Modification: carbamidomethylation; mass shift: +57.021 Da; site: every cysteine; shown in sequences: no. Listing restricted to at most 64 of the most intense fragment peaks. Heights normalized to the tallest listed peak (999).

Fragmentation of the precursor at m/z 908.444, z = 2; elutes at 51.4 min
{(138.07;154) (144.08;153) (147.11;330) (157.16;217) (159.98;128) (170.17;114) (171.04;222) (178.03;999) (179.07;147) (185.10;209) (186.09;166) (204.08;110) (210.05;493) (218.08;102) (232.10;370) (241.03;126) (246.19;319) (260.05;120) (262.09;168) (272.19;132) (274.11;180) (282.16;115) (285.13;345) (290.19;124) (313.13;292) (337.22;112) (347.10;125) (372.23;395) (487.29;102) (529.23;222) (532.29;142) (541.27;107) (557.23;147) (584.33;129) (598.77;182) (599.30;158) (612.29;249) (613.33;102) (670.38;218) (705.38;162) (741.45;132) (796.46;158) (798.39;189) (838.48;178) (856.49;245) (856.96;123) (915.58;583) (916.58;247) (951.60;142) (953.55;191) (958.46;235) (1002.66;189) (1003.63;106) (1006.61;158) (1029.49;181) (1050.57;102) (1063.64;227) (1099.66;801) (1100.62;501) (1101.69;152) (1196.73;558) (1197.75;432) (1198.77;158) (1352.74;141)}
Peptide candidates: no confident match
Measured neutral mass: 1814.873 Da

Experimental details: Digested with trypsin. Note that fragmentation was by HCD. Fragments were measured at unit resolution, so match them within 0.5 m/z.